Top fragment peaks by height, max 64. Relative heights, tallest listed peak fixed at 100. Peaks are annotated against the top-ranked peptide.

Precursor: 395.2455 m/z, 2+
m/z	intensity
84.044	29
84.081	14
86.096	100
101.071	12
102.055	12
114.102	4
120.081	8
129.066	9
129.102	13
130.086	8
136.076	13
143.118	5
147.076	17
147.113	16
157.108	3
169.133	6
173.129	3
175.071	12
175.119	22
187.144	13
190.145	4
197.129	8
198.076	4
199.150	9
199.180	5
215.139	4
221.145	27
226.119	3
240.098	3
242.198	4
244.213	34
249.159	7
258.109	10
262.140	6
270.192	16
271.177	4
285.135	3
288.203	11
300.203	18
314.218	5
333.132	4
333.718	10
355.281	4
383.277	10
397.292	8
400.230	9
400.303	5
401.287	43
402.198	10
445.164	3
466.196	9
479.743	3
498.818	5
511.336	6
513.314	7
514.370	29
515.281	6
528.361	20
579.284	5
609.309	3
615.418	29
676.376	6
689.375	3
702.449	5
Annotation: {"y1+": 175.12, "y2+": 288.20, "y3+": 401.29, "y4+": 514.37, "y5+": 615.42, "y6+": 702.45, "b2+": 175.07, "y1-H2O+": 157.11, "y2-H2O+": 270.19, "y2-NH3+": 271.18, "y3-H2O+": 383.28, "b3-H2O+": 258.11, "a2+": 147.08, "immonium L/I": 86.10}
Assignment: SSTIILR
Estimated confidence: more likely than not, 70%
Not ruled out: SSTLLLR, less likely, 30%
Leucine and isoleucine cannot be told apart here.

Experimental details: The sample comes from Entamoeba histolytica HM-1:IMSS. The study asks which proteins bind the Rho small GTPase EhRacM, a negative regulator of macropinocytosis in Entamoeba histolytica. HA-tagged EhRacM and an empty HA vector (mock) were expressed in trophozoites, crosslinked, and immunoprecipitated with anti-HA. Three independent co-IP pairs were analysed by shotgun proteomics. The sample: strain: HM-1:IMSS; material: trophozoites; genotype: empty vector (pEhEx-HA mock); treatment: DSP crosslinking; medium: BIS medium; extract: anti-HA co-immunoprecipitation eluate. Digestion: trypsin. The peptides were measured on Orbitrap Fusion Lumos.